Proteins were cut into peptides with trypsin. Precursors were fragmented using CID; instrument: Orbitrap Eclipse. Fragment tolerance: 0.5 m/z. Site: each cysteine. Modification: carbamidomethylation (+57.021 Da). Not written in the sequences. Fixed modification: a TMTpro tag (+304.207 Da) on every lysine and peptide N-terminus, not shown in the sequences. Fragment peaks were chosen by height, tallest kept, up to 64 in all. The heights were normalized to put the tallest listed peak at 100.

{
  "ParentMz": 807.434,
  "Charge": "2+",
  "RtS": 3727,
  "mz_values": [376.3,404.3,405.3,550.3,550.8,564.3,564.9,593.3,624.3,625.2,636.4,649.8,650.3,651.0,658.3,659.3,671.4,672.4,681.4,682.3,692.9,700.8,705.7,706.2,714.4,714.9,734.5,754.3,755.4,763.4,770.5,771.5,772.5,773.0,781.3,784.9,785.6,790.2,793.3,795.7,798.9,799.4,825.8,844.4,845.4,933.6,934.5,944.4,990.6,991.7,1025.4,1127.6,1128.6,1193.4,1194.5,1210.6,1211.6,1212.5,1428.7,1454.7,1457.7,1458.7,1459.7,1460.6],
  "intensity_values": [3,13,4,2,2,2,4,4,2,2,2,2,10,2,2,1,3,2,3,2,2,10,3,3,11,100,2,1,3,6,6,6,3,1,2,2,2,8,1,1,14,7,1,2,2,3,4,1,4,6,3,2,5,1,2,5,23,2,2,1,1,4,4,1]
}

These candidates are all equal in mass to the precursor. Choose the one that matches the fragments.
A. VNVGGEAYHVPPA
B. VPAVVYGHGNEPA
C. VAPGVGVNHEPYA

B, i.e. VPAVVYGHGNEPA. Matched b and y ions per candidate: 4 for A, 14 for B and 4 for C.

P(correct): 0.99
Fragment assignments: 624.3 (y6), 681.4 (y7), 844.4 (y8), 1210.6 (y12), 404.3 (b1), 671.4 (b4), 770.5 (b5), 933.6 (b6), 990.6 (b7), 650.3 (b10++), 714.4 (b11++), 1025.4 (y10-NH3), 376.3 (a1), 405.3 (b1 13C)